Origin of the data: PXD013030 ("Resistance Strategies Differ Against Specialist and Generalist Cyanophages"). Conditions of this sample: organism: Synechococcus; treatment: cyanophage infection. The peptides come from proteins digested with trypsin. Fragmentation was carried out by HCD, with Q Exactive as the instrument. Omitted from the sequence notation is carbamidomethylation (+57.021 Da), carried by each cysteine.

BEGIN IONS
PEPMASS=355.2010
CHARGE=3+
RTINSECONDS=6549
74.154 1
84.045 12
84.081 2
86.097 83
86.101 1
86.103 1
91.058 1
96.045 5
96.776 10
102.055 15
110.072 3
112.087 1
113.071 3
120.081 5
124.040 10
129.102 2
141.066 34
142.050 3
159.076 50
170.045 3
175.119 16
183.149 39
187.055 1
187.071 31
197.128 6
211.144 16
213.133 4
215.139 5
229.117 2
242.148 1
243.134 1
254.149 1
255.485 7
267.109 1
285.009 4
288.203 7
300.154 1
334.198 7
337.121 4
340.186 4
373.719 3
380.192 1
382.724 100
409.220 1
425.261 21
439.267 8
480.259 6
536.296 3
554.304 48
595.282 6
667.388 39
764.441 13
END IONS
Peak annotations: 175.119 (y1), 288.203 (y2), 425.261 (y3), 213.133 (y3²⁺), 554.304 (y4), 667.388 (y5), 334.198 (y5²⁺), 764.441 (y6), 382.724 (y6²⁺), 255.485 (y6³⁺), 439.267 (y7²⁺), 187.071 (b2), 300.154 (b3), 536.296 (y4-H2O), 373.719 (y6-H2O²⁺), 159.076 (a2), 183.149 (internal-LP-CO), 211.144 (internal-LP), 215.139 (internal-EL-CO), 243.134 (internal-EL), 267.109 (internal-EH), 340.186 (internal-ELP), 380.192 (internal-LEH), 84.045 (imm. E-H2O), 86.097 (imm. L/I), 102.055 (imm. E), 110.072 (imm. H), 112.087 (imm. R-NH3)
Best hit: GELPLEHLR
Confidence: 99%
Runners-up: nothing close
Modifications: none; Chemical formula: C47H78N14O14; Calculated monoisotopic mass: 1062.5822 Da; Mass error: -1.0 ppm; Intensity explained: 83%; Cleavages seen: 7 of 8; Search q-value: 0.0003; Observed mass: 1062.581 Da